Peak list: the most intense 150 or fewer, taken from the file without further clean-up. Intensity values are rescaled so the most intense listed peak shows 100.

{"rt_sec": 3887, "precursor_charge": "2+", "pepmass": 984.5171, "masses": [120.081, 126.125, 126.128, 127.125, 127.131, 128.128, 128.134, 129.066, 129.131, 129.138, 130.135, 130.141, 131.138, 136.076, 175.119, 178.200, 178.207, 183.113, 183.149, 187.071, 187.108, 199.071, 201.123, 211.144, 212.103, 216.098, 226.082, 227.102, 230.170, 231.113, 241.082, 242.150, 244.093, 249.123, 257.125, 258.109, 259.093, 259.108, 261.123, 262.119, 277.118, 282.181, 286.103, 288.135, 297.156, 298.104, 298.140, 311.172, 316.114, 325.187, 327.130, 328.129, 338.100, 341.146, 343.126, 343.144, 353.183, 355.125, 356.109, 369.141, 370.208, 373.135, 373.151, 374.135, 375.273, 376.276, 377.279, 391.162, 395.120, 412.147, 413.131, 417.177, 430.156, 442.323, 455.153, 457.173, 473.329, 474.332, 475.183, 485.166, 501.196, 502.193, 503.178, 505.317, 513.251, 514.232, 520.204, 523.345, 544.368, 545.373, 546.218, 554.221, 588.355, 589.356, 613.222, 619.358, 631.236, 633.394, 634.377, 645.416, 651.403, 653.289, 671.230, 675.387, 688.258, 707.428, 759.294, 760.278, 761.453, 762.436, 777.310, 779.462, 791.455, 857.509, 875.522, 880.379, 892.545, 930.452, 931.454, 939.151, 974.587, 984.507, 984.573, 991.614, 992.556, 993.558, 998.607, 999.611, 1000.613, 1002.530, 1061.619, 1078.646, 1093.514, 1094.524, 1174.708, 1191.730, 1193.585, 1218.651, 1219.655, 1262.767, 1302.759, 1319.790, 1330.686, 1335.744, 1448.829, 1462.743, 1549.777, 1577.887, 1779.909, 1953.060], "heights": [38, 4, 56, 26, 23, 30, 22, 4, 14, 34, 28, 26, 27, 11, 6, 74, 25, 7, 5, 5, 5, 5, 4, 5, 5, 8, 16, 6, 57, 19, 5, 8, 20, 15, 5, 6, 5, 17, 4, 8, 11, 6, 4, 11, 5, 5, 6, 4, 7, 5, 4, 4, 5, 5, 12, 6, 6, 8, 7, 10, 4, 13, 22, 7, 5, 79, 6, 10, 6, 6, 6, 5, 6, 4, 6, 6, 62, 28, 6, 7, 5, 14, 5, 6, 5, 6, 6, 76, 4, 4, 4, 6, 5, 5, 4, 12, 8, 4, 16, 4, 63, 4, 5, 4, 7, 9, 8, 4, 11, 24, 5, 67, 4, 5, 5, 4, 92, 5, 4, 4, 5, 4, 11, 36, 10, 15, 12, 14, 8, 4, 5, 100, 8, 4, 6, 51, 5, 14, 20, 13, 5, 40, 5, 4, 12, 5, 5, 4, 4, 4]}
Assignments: 376.276 y1+ +K[+229.1629] | 523.345 y2+ +F | 651.403 y3+ +Q | 779.462 y4+ +Q | 892.545 y5+ +L | 991.614 y6+ +V | 1078.646 y7+ +S | 1191.730 y8+ +L | 1262.767 y9+ +A | 1319.790 y10+ +G | 1448.829 y11+ +E | 1577.887 y12+ +E | 277.118 b2+ +EF | 391.162 b3+ +N | 520.204 b4+ +E | 777.310 b7+ +EGA | 633.394 y3-H2O+ | 634.377 y3-NH3+ | 761.453 y4-H2O+ | 762.436 y4-NH3+ | 875.522 y5-NH3+ | 974.587 y6-NH3+ | 1061.619 y7-NH3+ | 1174.708 y8-NH3+ | 1302.759 y10-NH3+ | 259.108 b2-H2O+ | 373.151 b3-H2O+ | 502.193 b4-H2O+ | 503.178 b4-NH3+ | 631.236 b5-H2O+ | 688.258 b6-H2O+ | 759.294 b7-H2O+ | 760.278 b7-NH3+ | 249.123 a2+ | 129.066 int. GA | 183.113 int. LS-H2O | 187.071 int. EG | 187.108 int. SV | 201.123 int. LS | 216.098 int. NE-CO | 226.082 int. NE-H2O | 241.082 int. EE-H2O | 242.150 int. LQ | 244.093 int. NE | 257.125 int. QQ | 258.109 int. EGA | 259.093 int. EE | 262.119 int. FN | 298.104 int. EEG-H2O | 316.114 int. EEG | 355.125 int. NEE-H2O | 370.208 int. LQQ | 373.135 int. NEE | 430.156 int. NEEG | 120.081 imm. F | 230.170 whole tag | 126.125 tag reporter | 126.128 tag reporter | 127.125 tag reporter | 127.131 tag reporter | 128.128 tag reporter | 128.134 tag reporter | 129.131 tag reporter | 129.138 tag reporter | 130.135 tag reporter | 130.141 tag reporter | 131.138 tag reporter | 374.135 int. NEE iso1 | 377.279 y1+ iso1
Suggested sequence: EFNEEGALSVLQQFK[+229.1629]
ID confidence: very high
Modifications: a TMT 6/10/11-plex tag on K15
Error: -0.3 ppm
Backbone bonds with an ion: 13 of 14
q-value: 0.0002
Taxon: Mus musculus
Order taken from the database: E1-F2

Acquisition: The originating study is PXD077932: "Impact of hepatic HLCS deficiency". Sample source (organism): Mus musculus. The peptides result from digestion with trypsin. Fragmentation was carried out by HCD, with Orbitrap Fusion Lumos as the instrument.